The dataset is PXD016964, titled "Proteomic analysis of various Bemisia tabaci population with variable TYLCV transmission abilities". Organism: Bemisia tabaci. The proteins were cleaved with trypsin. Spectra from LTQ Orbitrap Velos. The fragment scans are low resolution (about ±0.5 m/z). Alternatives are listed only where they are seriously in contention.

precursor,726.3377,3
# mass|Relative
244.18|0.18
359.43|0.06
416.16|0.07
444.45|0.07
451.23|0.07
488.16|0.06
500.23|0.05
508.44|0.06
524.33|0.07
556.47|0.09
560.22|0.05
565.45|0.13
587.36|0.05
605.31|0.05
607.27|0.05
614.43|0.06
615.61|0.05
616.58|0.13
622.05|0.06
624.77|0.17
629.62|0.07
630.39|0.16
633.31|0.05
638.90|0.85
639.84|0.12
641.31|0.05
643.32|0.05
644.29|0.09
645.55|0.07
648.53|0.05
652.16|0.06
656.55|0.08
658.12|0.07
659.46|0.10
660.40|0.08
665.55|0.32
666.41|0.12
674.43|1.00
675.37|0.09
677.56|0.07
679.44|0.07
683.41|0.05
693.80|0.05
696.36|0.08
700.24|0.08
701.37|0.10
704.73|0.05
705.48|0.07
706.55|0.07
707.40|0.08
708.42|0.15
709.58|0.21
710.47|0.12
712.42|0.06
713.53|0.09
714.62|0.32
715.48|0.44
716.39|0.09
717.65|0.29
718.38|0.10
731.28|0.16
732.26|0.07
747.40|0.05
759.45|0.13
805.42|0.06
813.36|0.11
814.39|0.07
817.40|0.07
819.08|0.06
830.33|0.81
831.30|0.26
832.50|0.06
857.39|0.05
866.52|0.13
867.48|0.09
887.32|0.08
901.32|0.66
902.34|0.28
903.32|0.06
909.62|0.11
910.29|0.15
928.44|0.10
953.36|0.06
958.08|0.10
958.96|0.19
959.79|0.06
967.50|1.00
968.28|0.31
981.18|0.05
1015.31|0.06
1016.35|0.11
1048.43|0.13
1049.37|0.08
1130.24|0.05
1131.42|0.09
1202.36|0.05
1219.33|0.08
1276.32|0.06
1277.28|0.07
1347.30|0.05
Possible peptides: {"SEVKAEDQQNFAVGNNSDPK": 0.90}
Modifications: none; Elemental formula: C90H141N27O36; Calculated monoisotopic mass: 2176.0033 Da; Mass error: -5.5 ppm; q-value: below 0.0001; Taxon: Bemisia tabaci; Observed mass: 2175.991 Da
Peak identities: 674.43: b12++ or y6 | 967.50: b18++ | 638.90: b11++ | 830.33: y8 | 901.32: y9 | 665.55: b12-H2O++ | 902.34: y9 13C | 831.30: y8 13C | 244.18: y2 | 731.28: y7 | 910.29: b17++ | 866.52: b16++ | 565.45: b10++ | 1048.43: y10 | 759.45: b7 | 813.36: y8-NH3 | 1016.35: b19++ | 556.47: b10-H2O++ | 644.29: b6 | 887.32: b8 | 1049.37: y10 13C | 732.26: y7 13C | 814.39: y8-NH3 13C | 1015.31: b9 | 981.18: y18++ | 560.22: y5